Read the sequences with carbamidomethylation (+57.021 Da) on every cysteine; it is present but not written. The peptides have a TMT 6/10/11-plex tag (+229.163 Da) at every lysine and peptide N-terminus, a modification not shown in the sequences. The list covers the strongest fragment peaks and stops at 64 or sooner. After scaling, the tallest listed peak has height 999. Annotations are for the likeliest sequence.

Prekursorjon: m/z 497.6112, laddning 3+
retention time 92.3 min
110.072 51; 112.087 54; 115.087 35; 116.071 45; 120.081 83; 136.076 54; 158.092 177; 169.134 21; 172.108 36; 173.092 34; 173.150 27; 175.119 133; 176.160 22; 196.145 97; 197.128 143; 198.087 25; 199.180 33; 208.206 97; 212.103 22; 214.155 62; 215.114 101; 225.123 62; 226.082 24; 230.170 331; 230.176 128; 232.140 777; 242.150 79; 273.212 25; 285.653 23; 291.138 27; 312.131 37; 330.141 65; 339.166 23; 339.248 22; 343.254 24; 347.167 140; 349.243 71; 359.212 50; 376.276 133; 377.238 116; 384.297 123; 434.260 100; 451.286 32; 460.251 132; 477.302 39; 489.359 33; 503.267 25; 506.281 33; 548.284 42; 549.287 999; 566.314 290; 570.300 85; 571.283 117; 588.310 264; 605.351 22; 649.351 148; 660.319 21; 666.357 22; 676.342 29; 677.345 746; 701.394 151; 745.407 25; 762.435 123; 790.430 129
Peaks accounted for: 175.119 = y1+, 232.140 = y2+, 347.167 = y3+, 460.251 = y4+, 588.310 = y5+, 701.394 = y6+, 377.238 = b1+, 434.260 = b2+, 549.287 = b3+, 677.345 = b4+, 790.430 = b5+, 158.092 = y1-NH3+, 215.114 = y2-NH3+, 330.141 = y3-NH3+, 570.300 = y5-H2O+, 571.283 = y5-NH3+, 285.653 = y5-H2O++, 660.319 = b4-NH3+, 349.243 = a1+, 649.351 = a4+, 762.435 = a5+, 214.155 = internal QL-CO, 242.150 = internal QL, 112.087 = imm. R-NH3, 120.081 = imm. F, 230.170 = whole tag
Best candidate: FGDQLLQIDGR
Chance of being right: 99%
Molecular formula: C63[13C]4H108N17[15N]O20
Theoretical neutral mass: 1489.8092 Da
Precursor error: +1.7 ppm
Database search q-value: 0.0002
Source protein: Syntenin-2 (SDCBP2, Q9H190)
Organism: Homo sapiens
Order not shown by the fragments: none

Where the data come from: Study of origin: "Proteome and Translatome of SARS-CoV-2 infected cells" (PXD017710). The sample was sourced from Homo sapiens. Sample details: run type: fraction series; material: cells; fraction: 4. The enzyme used for digestion was trypsin. The measurements used Q Exactive HF as the mass spectrometer and HCD for fragmentation.